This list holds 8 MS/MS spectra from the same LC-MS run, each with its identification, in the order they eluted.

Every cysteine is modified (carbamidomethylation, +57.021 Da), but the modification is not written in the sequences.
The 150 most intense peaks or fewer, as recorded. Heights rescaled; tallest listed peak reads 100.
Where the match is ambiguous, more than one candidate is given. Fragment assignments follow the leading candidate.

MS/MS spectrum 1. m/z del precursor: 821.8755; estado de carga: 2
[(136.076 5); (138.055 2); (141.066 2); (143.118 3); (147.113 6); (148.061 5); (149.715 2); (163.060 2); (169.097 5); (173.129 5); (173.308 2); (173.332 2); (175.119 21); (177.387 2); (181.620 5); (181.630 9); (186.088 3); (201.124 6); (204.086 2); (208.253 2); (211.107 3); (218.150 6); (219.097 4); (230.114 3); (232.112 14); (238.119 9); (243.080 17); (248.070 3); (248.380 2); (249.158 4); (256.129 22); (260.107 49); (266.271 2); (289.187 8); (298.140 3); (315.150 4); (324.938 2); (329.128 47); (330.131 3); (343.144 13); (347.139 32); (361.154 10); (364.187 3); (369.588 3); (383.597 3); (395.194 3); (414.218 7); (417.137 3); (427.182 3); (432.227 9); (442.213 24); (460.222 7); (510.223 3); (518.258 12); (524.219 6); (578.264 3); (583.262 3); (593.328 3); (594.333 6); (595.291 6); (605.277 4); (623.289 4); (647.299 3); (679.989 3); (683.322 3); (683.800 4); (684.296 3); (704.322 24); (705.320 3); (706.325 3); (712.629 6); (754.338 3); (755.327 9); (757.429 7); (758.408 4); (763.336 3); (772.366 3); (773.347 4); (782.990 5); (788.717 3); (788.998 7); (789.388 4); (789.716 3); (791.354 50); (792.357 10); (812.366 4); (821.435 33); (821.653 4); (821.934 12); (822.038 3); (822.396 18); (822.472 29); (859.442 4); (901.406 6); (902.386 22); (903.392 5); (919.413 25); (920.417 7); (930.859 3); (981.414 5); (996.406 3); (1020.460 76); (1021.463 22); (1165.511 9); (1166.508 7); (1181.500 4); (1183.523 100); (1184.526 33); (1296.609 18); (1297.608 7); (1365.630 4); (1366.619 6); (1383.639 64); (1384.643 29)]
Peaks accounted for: 147.113: y1, 218.150: y2, 289.187: y3, 518.258: y5, 647.299: y6, 704.322: y7, 791.354: y8, 919.413: y9, 1020.460: y10, 1183.523: y11, 1296.609: y12, 1383.639: y13, 260.107: b2, 347.139: b3, 460.222: b4, 623.289: b5, 201.124: y2-NH3, 773.347: y8-H2O, 901.406: y9-H2O, 902.386: y9-NH3, 1165.511: y11-H2O, 583.262: y11-H2O^2, 1365.630: y13-H2O, 1366.619: y13-NH3, 683.322: y13-H2O^2, 763.336: y14-H2O^2, 329.128: b3-H2O, 442.213: b4-H2O, 605.277: b5-H2O, 706.325: b6-H2O, 232.112: a2, 432.227: a4, 595.291: a5, 230.114: int TQ, 248.070: int CS, 343.144: int CSI-H2O, 361.154: int CSI, 364.187: int SIY, 524.219: int CSIY, 136.076: imm. Y, 330.131: b3-H2O isotope, 705.320: y7 isotope, 792.357: y8 isotope, 903.392: y9-NH3 isotope, 920.417: y9 isotope, 1021.463: y10 isotope, 1166.508: y11-H2O isotope, 1184.526: y11 isotope, 1297.608: y12 isotope, 1384.643: y13 isotope
Proposed peptides:
1. VCSIYTQSGENDAAK (confidence 0.99)
Theoretical neutral mass: 1641.7305 Da
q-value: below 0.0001
Measured neutral mass: 1641.736 Da
Residues the ladder does not order: V1-C2, N11-D12

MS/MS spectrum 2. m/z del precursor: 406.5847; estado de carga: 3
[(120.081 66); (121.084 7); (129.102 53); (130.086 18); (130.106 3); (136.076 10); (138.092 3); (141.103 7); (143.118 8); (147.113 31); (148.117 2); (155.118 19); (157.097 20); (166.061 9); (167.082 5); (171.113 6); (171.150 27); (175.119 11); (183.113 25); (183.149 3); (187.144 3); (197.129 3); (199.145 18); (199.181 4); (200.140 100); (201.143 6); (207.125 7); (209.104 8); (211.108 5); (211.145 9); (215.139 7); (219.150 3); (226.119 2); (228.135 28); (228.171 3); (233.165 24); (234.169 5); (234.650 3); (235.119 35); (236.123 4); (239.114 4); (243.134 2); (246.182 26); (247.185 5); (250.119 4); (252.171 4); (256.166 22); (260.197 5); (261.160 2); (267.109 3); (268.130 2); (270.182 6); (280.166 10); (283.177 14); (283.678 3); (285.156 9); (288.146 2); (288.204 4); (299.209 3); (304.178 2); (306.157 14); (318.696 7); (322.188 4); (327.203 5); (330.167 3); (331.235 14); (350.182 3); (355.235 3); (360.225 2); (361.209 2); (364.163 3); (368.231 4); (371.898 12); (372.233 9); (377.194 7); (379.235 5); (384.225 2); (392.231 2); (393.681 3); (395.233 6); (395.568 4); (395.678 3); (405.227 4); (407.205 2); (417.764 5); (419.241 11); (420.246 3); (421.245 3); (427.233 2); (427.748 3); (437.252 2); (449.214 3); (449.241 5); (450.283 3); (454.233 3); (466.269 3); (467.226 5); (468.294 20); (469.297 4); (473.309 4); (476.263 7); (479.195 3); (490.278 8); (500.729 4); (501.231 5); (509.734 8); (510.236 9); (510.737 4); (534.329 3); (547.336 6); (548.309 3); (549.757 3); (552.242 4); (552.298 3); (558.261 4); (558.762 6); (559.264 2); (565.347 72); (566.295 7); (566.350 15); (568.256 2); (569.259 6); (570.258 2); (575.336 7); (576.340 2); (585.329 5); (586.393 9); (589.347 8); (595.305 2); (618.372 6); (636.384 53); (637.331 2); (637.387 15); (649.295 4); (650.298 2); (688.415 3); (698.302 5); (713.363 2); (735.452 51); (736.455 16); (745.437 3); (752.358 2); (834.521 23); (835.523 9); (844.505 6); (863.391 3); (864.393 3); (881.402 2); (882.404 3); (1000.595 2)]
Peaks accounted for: 147.113: y1, 260.197: y2, 331.235: y3, 468.294: y4, 234.650: y4^2, 565.347: y5, 283.177: y5^2, 636.384: y6, 318.696: y6^2, 735.452: y7, 368.231: y7^2, 834.521: y8, 417.764: y8^2, 228.135: b2, 285.156: b3, 384.225: b4, 129.102: y1-H2O, 130.086: y1-NH3, 450.283: y4-H2O, 211.108: b2-NH3, 268.130: b3-NH3, 466.269: b5-NH3, 200.140: a2, 256.166: int GVV, 270.182: int LGV, 306.157: int APH, 322.188: int HAL, 355.235: int GVVV, 377.194: int APHA, 405.227: int VAPH, 419.241: int PHAL, 130.106: y1-H2O isotope, 148.117: y1 isotope, 201.143: a2 isotope, 283.678: y5^2 isotope, 420.246: int PHAL isotope, 469.297: y4 isotope, 566.350: y5 isotope, 637.387: y6 isotope, 736.455: y7 isotope, 835.523: y8 isotope
Proposed peptides:
1. NLGVVVAPHALK (confidence 0.99)
Theoretical neutral mass: 1216.7292 Da
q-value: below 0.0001
Measured neutral mass: 1216.732 Da
Residues the ladder does not order: N1-L2

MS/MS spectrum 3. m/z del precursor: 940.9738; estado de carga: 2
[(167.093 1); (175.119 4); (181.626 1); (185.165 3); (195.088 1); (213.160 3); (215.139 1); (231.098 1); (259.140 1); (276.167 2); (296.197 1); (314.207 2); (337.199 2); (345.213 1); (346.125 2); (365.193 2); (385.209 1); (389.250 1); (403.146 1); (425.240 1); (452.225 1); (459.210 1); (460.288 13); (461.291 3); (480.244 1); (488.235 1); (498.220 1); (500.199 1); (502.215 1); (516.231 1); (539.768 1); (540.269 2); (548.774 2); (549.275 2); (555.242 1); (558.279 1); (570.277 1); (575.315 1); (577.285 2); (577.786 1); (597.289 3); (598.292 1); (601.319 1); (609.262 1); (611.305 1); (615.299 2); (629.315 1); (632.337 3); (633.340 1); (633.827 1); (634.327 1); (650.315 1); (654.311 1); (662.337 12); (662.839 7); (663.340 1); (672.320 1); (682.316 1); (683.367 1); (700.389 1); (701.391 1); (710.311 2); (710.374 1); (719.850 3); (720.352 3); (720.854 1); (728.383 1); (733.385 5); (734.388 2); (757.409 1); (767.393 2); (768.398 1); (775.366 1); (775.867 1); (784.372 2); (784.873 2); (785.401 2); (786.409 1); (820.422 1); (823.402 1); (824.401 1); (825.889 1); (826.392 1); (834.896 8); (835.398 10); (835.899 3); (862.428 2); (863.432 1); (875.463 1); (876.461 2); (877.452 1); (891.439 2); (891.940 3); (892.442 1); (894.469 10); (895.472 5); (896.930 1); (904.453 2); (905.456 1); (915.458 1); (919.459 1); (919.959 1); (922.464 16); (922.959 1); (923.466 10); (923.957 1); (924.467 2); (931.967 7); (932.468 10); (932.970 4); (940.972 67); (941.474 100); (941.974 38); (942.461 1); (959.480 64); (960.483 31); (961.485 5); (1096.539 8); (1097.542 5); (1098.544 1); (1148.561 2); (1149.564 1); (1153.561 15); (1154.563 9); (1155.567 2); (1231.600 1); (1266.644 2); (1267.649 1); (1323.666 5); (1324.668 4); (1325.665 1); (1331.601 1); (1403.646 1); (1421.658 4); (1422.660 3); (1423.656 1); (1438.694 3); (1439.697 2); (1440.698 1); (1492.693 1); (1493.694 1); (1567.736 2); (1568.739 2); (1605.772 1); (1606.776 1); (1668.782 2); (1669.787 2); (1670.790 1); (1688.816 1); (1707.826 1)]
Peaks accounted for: 175.119: y1, 276.167: y2, 389.250: y3, 460.288: y4, 575.315: y5, 632.337: y6, 733.385: y7, 862.428: y8, 959.480: y9, 480.244: y9^2, 1096.539: y10, 548.774: y10^2, 1153.561: y11, 577.285: y11^2, 1266.644: y12, 633.827: y12^2, 1323.666: y13, 662.337: y13^2, 1438.694: y14, 719.850: y14^2, 1567.736: y15, 784.372: y15^2, 1668.782: y16, 834.896: y16^2, 891.439: y17^2, 213.160: b2, 314.207: b3, 558.279: b5, 615.299: b6, 728.383: b7, 785.401: b8, 922.464: b9, 1148.561: b11, 1421.658: b14, 1492.693: b15, 1605.772: b16, 259.140: y2-NH3, 539.768: y10-H2O^2, 775.366: y15-H2O^2, 825.889: y16-H2O^2, 296.197: b3-H2O, 425.240: b4-H2O, 540.269: b5-H2O, 597.289: b6-H2O, 710.374: b7-H2O, 767.393: b8-H2O, 904.453: b9-H2O, 1231.600: b12-H2O, 1403.646: b14-H2O, 1688.816: b17-H2O, 185.165: a2, 700.389: a7, 757.409: a8, 894.469: a9, 931.967: precursor-H2O^2, 940.972: precursor^2, 167.093: int GH-CO, 195.088: int GH, 215.139: int LT, 231.098: int TE, 346.125: int TED, 365.193: int GLGH, 403.146: int TEDG, 459.210: int LTED, 500.199: int PETGD, 461.291: y4 isotope, 549.275: y10^2 isotope, 577.786: y11^2 isotope, 598.292: b6-H2O isotope, 633.340: y6 isotope, 634.327: y12^2 isotope, 662.839: y13^2 isotope, 663.340: y13^2 2nd isotope, 701.391: a7 isotope, 720.352: y14^2 isotope, 720.854: y14^2 2nd isotope, 734.388: y7 isotope, 768.398: b8-H2O isotope, 775.867: y15-H2O^2 isotope, 784.873: y15^2 isotope, 786.409: b8 isotope, 826.392: y16-H2O^2 isotope, 835.398: y16^2 isotope, 835.899: y16^2 2nd isotope, 863.432: y8 isotope, 891.940: y17^2 isotope, 892.442: y17^2 2nd isotope, 895.472: a9 isotope, 905.456: b9-H2O isotope, 923.466: b9 isotope, 924.467: b9 2nd isotope, 932.468: precursor-H2O^2 isotope, 932.970: precursor-H2O^2 2nd isotope, 941.474: precursor^2 isotope, 941.974: precursor^2 2nd isotope, 960.483: y9 isotope, 961.485: y9 2nd isotope, 1097.542: y10 isotope, 1098.544: y10 2nd isotope, 1149.564: b11 isotope, 1154.563: y11 isotope, 1155.567: y11 2nd isotope, 1267.649: y12 isotope, 1324.668: y13 isotope, 1325.665: y13 2nd isotope, 1422.660: b14 isotope, 1423.656: b14 2nd isotope, 1439.697: y14 isotope, 1440.698: y14 2nd isotope, 1493.694: b15 isotope, 1568.739: y15 isotope, 1606.776: b16 isotope, 1669.787: y16 isotope, 1670.790: y16 2nd isotope
Proposed peptides:
1. VLTEDGLGHPETGDAITR (confidence 0.99)
Theoretical neutral mass: 1879.9276 Da
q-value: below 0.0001
Measured neutral mass: 1879.933 Da
Residues the ladder does not order: none

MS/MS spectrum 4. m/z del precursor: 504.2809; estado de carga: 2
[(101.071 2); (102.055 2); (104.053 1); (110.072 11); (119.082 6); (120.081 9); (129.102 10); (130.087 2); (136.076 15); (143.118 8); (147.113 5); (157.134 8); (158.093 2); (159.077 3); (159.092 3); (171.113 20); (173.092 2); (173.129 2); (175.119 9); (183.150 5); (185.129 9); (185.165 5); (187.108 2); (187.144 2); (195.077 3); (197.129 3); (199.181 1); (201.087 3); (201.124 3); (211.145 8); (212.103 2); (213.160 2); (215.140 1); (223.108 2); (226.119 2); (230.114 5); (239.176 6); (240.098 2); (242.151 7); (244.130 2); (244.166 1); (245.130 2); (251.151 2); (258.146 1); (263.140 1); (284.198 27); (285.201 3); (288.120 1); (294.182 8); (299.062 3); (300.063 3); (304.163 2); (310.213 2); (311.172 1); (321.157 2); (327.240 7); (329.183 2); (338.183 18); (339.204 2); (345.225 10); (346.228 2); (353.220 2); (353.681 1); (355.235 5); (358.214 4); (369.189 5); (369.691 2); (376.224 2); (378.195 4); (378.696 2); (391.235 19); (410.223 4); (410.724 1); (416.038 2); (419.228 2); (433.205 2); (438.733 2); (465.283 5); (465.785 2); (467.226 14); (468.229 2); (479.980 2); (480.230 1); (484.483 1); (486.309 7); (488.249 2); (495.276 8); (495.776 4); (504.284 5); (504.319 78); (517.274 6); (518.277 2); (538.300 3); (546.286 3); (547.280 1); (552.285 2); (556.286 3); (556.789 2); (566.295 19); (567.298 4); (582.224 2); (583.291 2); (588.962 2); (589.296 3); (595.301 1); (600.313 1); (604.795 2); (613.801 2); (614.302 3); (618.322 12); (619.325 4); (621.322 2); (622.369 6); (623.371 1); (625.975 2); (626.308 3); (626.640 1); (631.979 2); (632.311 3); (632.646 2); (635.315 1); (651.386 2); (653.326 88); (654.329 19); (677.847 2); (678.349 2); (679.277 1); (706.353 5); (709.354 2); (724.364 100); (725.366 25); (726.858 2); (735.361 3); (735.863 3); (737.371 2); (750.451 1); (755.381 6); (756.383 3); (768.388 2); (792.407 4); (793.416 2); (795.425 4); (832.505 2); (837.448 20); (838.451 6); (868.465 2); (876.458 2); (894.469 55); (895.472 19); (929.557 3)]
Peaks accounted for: 175.119: y1, 338.183: y2, 467.226: y3, 566.295: y4, 653.326: y5, 724.364: y6, 837.448: y7, 419.228: y7^2, 894.469: y8, 171.113: b2, 284.198: b3, 355.235: b4, 158.093: y1-NH3, 321.157: y2-NH3, 635.315: y5-H2O, 706.353: y6-H2O, 353.681: y6-H2O^2, 410.223: y7-H2O^2, 876.458: y8-H2O, 438.733: y8-H2O^2, 143.118: a2, 327.240: a4, 495.276: precursor-H2O^2, 504.284: precursor^2, 157.134: int LA-CO, 159.077: int AS, 185.129: int LA, 187.108: int SV, 242.151: int GLA, 258.146: int ASV, 329.183: int GLAS, 102.055: imm. E, 136.076: imm. Y, 285.201: b3 isotope, 410.724: y7-H2O^2 isotope, 468.229: y3 isotope, 495.776: precursor-H2O^2 isotope, 567.298: y4 isotope, 654.329: y5 isotope, 725.366: y6 isotope, 838.451: y7 isotope, 895.472: y8 isotope
Proposed peptides:
1. LGLASVEYR (confidence 0.99)
Theoretical neutral mass: 1006.5447 Da
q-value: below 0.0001
Species: Cricetulus griseus
Measured neutral mass: 1006.547 Da
Residues the ladder does not order: none

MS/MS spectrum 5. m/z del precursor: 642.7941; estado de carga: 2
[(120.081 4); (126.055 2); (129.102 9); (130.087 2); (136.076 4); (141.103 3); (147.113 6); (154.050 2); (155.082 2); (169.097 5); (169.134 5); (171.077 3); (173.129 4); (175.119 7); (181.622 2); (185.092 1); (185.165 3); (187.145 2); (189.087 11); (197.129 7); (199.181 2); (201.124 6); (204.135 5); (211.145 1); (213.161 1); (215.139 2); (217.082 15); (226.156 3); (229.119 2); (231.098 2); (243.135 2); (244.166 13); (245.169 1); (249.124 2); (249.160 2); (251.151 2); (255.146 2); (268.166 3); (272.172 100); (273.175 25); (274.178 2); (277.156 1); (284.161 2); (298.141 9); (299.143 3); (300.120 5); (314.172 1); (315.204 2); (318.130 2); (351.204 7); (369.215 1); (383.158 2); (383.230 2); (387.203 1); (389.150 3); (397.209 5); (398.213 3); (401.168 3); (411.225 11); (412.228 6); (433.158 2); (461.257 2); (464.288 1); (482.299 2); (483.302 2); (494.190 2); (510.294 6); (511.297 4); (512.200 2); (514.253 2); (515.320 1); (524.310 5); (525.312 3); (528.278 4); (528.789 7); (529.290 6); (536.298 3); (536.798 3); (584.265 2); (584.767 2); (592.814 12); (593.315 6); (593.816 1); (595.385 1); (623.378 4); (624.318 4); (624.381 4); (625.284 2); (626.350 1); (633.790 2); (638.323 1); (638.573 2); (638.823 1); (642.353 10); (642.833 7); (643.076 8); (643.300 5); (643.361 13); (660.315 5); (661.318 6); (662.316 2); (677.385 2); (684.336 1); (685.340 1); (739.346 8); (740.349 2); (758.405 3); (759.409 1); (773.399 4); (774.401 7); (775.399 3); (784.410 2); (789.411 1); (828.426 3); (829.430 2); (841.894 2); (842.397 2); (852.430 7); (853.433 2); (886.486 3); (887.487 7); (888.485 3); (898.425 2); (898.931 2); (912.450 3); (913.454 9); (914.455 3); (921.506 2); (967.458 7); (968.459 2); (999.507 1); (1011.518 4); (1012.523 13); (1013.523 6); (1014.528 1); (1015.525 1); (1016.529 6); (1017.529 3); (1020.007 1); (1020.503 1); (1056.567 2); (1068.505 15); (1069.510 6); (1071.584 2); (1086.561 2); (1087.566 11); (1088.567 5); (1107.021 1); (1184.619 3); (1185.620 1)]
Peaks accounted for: 147.113: y1, 204.135: y2, 351.204: y3, 464.288: y4, 624.318: y5, 739.346: y6, 852.430: y7, 967.458: y8, 1068.505: y9, 217.082: b2, 318.130: b3, 433.158: b4, 129.102: y1-H2O, 130.087: y1-NH3, 300.120: b3-H2O, 189.087: a2, 633.790: precursor-H2O^2, 120.081: imm. F, 740.349: y6 isotope, 853.433: y7 isotope, 968.459: y8 isotope, 1069.510: y9 isotope
Proposed peptides:
1. SETDLDCIFGK (confidence 0.99)
Theoretical neutral mass: 1283.5704 Da
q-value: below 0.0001
Species: Cricetulus griseus
Measured neutral mass: 1283.574 Da
Residues the ladder does not order: S1-E2
Likely also present: VPAELICLDPR (2+), giving 175.119: y1, 197.129: b2, 268.166: b3, 272.172: y2, 387.203: y3, 397.209: b4, 510.294: b5, 623.378: b6, 660.315: y5, 773.399: y6, 886.486: y7, 1011.518: b9, 1015.525: y8, 1086.561: y9

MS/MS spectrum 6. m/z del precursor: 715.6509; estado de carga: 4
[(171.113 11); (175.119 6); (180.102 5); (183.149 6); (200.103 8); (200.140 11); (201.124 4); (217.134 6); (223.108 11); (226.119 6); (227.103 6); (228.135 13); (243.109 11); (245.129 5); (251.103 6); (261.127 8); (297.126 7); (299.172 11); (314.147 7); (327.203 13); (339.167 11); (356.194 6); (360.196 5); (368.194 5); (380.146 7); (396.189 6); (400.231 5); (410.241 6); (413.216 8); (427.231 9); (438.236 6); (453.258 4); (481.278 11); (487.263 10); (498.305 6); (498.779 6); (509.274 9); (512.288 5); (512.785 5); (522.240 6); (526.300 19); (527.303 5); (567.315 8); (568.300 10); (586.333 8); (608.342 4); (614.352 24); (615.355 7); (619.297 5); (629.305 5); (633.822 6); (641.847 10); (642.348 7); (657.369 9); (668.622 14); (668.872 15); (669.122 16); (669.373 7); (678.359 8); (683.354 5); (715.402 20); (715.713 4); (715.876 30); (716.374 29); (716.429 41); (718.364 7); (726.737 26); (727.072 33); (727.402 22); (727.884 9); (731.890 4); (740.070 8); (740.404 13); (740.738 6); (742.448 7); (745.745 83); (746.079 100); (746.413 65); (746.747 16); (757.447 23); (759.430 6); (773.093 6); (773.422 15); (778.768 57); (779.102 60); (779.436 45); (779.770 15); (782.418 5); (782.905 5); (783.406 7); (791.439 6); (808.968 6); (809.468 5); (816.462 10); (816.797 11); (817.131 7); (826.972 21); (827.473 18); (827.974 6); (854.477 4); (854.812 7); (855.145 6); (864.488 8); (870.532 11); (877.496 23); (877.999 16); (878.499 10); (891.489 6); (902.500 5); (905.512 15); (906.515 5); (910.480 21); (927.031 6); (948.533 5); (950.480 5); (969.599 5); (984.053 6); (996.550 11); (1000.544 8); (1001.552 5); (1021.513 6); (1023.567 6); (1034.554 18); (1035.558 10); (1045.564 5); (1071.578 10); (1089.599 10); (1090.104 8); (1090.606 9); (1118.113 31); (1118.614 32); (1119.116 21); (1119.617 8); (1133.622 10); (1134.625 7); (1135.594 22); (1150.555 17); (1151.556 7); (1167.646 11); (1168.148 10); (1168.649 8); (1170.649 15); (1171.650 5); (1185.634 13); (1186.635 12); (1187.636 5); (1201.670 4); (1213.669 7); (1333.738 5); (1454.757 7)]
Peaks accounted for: 614.352: y5, 742.448: y6, 905.512: y7, 453.258: y7^2, 1034.554: y8, 1133.622: y9, 567.315: y9^2, 1333.738: y11, 759.430: y13^2, 808.968: y14^2, 877.496: y15^2, 927.031: y16^2, 984.053: y17^2, 1089.599: y19^2, 726.737: y19^3, 1118.113: y20^2, 745.745: y20^3, 1167.646: y21^2, 778.768: y21^3, 816.462: y22^3, 854.477: y23^3, 171.113: b2, 299.172: b3, 413.216: b4, 526.300: b5, 396.189: b4-NH3, 509.274: b5-NH3, 608.342: b6-NH3, 498.305: a5, 314.147: int AQN, 327.203: int NLV, 356.194: int QNL, 368.194: int VGPN, 427.231: int AQNL, 527.303: b5 isotope, 615.355: y5 isotope, 727.072: y19^3 isotope, 727.402: y19^3 2nd isotope, 746.079: y20^3 isotope, 746.413: y20^3 2nd isotope, 746.747: y20^3 3rd isotope, 779.102: y21^3 isotope, 779.436: y21^3 2nd isotope, 779.770: y21^3 3rd isotope, 809.468: y14^2 isotope, 816.797: y22^3 isotope, 817.131: y22^3 2nd isotope, 854.812: y23^3 isotope, 855.145: y23^3 2nd isotope, 877.999: y15^2 isotope, 878.499: y15^2 2nd isotope, 906.515: y7 isotope, 1035.558: y8 isotope, 1090.104: y19^2 isotope, 1090.606: y19^2 2nd isotope, 1118.614: y20^2 isotope, 1119.116: y20^2 2nd isotope, 1119.617: y20^2 3rd isotope, 1134.625: y9 isotope, 1168.148: y21^2 isotope, 1168.649: y21^2 2nd isotope
Proposed peptides:
1. VAQNLVGPNNVHVALSLVEYKPELQK (confidence 0.99)
Theoretical neutral mass: 2858.5654 Da
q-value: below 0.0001
Species: Cricetulus griseus
Measured neutral mass: 2858.574 Da
Residues the ladder does not order: V1-A2, P8-N9, A14-L15, S16-L17, P22-K26

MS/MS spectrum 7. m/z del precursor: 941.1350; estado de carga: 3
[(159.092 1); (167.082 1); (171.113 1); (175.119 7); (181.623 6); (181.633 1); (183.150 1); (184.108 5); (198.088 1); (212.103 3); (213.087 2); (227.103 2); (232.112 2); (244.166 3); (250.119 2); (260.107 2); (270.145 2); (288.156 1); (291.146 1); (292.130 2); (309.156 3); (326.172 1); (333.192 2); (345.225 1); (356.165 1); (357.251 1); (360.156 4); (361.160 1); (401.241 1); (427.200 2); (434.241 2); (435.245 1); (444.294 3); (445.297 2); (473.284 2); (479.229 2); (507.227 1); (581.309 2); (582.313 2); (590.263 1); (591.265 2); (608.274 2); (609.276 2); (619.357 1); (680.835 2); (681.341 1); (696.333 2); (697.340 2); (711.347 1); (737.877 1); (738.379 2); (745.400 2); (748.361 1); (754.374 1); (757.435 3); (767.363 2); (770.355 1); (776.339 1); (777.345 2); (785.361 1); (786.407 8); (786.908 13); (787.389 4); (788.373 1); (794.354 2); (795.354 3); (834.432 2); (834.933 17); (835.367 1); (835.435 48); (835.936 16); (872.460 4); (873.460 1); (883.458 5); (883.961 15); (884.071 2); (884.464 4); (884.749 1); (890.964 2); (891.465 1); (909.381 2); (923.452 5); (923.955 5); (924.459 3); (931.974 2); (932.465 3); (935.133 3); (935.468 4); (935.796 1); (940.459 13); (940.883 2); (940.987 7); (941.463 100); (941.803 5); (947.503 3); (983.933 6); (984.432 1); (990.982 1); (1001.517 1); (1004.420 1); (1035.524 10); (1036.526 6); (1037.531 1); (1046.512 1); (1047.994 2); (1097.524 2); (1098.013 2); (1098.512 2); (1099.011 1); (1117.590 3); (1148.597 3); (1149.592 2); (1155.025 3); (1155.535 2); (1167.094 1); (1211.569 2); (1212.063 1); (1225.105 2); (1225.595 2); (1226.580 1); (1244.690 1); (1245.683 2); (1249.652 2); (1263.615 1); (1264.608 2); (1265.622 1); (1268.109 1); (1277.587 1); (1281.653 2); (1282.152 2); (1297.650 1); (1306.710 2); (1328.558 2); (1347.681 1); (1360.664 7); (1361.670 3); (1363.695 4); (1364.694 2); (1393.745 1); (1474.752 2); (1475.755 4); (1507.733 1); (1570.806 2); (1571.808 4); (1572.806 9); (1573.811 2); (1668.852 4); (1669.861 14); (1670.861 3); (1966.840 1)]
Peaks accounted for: 244.166: y2, 357.251: y3, 1001.517: y9, 1263.615: y11, 1360.664: y12, 680.835: y12^2, 1507.733: y13, 754.374: y13^2, 990.982: y17^2, 1225.105: y22^2, 1281.653: y23^2, 260.107: b2, 356.165: b3-NH3, 427.200: b4-NH3, 711.347: b7-NH3, 1297.650: b12-NH3, 232.112: a2, 935.133: precursor-H2O^3, 681.341: y12^2 isotope, 935.468: precursor-H2O^3 isotope, 935.796: precursor-H2O^3 2nd isotope, 1264.608: y11 isotope, 1265.622: y11 2nd isotope, 1282.152: y23^2 isotope, 1361.670: y12 isotope
Proposed peptides:
1. QMIAANVLSKEEFPDFDEETGILPK (confidence 0.90)
Theoretical neutral mass: 2820.3892 Da
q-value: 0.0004
Measured neutral mass: 2820.383 Da
Residues the ladder does not order: Q1-M2, A4-L8, S9-E12, D15-F16, D17-I22, P24-K25
Likely also present: NPPPPINFQEWDGLVR (2+), giving 175.119: y1, 212.103: b2, 309.156: b3, 444.294: y4, 745.400: y6, 1570.806: y13

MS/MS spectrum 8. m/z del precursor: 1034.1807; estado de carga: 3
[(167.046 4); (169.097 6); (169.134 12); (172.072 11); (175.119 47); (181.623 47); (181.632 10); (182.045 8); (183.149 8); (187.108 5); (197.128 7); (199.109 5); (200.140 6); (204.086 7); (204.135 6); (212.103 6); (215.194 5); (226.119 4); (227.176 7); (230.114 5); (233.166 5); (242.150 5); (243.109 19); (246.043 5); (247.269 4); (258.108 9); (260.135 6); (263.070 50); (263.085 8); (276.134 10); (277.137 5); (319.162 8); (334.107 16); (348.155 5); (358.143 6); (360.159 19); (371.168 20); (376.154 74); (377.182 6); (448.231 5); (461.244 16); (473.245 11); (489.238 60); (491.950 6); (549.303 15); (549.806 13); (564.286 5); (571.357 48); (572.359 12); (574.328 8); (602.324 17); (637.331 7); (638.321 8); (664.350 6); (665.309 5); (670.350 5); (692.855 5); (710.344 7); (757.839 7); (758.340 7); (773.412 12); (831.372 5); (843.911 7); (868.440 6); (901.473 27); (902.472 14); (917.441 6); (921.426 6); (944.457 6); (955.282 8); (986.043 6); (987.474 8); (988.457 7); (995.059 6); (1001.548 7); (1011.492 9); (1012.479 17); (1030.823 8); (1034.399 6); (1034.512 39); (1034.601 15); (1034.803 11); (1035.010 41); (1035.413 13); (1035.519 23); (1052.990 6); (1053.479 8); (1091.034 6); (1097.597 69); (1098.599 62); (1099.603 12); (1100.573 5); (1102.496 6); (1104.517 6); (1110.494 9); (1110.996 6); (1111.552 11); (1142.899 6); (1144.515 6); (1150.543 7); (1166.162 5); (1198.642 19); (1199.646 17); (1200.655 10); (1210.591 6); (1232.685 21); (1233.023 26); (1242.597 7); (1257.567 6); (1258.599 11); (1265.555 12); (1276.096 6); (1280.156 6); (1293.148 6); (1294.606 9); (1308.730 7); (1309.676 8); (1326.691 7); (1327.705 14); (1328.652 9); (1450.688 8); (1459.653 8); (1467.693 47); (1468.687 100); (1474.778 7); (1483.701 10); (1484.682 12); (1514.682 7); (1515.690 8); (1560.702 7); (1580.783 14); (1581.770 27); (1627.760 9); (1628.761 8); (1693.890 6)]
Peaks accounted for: 175.119: y1, 571.357: y5, 773.412: y7, 901.473: y9, 1097.597: y11, 549.303: y11^2, 1198.642: y12, 1326.691: y13, 172.072: b2, 243.109: b3, 371.168: b4, 710.344: b7, 1110.494: b11, 1257.567: b12, 1514.682: b14, 1627.760: b15, 1309.676: y13-NH3, 564.286: b6-NH3, 921.426: b9-NH3, 377.182: int FQT, 549.806: y11^2 isotope, 572.359: y5 isotope, 902.472: y9 isotope, 1098.599: y11 isotope, 1099.603: y11 2nd isotope, 1199.646: y12 isotope, 1200.655: y12 2nd isotope, 1515.690: b14 isotope, 1628.761: b15 isotope
Proposed peptides:
1. NGAQPLEDLDGFQELFQTPVGASDPVTVR (confidence 0.99)
Theoretical neutral mass: 3099.5149 Da
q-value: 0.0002
Measured neutral mass: 3099.520 Da
Residues the ladder does not order: N1-G2, P5-E7, D8-G11, Q13-E14, P19-V20, G21-A22, S23-D24, P25-V28

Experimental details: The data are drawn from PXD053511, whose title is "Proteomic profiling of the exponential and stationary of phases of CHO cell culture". Species sampled: Cricetulus griseus. The sample: strain: CHO-K1GS (non-antibody producing); material: cell pellet; medium: CD FortiCHO with 4 mM L-glutamine; treatment: cycloheximide before harvest; dose: 100 µg/ml for 5 min; time: 96 h (exponential phase). The digest was prepared with trypsin. Fragmentation by HCD; spectra measured on Orbitrap Eclipse.